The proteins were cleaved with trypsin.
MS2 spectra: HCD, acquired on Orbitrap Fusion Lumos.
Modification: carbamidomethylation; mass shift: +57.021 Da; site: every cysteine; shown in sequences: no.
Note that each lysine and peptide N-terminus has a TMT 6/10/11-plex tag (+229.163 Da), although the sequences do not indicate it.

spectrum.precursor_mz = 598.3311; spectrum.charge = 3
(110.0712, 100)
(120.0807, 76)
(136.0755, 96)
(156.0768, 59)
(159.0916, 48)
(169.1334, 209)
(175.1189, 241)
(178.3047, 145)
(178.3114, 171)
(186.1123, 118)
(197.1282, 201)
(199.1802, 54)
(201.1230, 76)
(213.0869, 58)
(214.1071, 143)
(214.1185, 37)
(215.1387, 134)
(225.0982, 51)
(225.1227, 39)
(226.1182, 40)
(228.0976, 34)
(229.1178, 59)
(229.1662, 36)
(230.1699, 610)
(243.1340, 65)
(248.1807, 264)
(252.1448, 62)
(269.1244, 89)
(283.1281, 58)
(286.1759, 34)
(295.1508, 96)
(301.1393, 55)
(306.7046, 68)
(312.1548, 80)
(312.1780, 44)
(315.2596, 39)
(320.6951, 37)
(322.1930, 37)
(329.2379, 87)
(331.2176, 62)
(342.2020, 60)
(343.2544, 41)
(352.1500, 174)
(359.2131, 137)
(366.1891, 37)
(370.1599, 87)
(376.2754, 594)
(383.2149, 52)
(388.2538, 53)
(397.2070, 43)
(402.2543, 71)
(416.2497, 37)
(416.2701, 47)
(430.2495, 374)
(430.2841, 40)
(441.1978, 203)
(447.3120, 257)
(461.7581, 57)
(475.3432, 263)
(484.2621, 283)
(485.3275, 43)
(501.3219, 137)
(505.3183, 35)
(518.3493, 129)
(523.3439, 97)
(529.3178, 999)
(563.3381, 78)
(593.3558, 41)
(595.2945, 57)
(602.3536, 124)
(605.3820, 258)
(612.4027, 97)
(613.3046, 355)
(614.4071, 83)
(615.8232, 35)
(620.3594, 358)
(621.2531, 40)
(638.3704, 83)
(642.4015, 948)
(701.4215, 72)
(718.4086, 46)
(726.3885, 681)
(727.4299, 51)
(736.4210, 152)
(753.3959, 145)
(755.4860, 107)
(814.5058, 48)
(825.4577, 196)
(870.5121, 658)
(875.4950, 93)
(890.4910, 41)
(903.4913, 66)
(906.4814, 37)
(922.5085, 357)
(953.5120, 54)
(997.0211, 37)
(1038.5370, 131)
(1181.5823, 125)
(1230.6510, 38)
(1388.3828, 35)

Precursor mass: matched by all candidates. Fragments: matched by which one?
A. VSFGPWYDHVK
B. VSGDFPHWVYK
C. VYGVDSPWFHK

A
How many b and y ions match? 14 for A, 3 for B and 2 for C.

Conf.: 99%
Annotated peaks: 110.0712 [imm H] | 120.0807 [imm F] | 136.0755 [imm Y] | 159.0916 [imm W] | 230.1699 [cleaved tag] | 306.7046 [y3++] | 329.2379 [b1+] | 376.2754 [y1+] | 416.2701 [b2+] | 475.3432 [y2+] | 563.3381 [b3+] | 602.3536 [b4-H2O+] | 612.4027 [y3+] | 615.8232 [y8++] | 620.3594 [b4+] | 727.4299 [y4+] | 875.4950 [a6+] | 890.4910 [y5+] | 903.4913 [b6+] | 1181.5823 [b8+] | 1230.6510 [y8+]